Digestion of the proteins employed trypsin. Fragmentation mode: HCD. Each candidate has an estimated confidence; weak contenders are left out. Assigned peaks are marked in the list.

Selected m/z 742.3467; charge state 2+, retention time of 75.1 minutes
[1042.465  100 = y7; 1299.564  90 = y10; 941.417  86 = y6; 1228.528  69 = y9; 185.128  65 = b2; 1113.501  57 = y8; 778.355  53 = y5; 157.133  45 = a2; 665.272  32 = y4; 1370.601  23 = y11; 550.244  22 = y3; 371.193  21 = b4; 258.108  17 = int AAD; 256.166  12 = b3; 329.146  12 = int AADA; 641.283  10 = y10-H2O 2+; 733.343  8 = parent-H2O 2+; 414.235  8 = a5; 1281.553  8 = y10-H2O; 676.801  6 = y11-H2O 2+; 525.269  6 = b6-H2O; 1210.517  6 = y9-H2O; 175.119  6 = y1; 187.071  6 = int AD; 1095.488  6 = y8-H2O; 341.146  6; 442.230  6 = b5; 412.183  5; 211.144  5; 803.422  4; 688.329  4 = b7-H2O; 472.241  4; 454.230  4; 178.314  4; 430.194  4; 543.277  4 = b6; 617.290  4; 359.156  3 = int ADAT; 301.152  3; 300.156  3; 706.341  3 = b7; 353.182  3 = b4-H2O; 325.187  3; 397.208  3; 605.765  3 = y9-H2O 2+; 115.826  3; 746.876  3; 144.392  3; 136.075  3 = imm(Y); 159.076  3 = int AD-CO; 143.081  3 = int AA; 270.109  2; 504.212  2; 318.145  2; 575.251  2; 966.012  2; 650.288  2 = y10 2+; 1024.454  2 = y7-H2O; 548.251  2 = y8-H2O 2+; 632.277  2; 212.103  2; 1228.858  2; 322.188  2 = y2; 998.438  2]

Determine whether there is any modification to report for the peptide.
Yes: N-ethylmaleimide on C10.

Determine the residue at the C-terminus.
Arginine [R].

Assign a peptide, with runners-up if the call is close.
  LAADATYLDC[Nethylmaleimide]FR (0.99)

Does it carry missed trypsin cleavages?
Count: 0.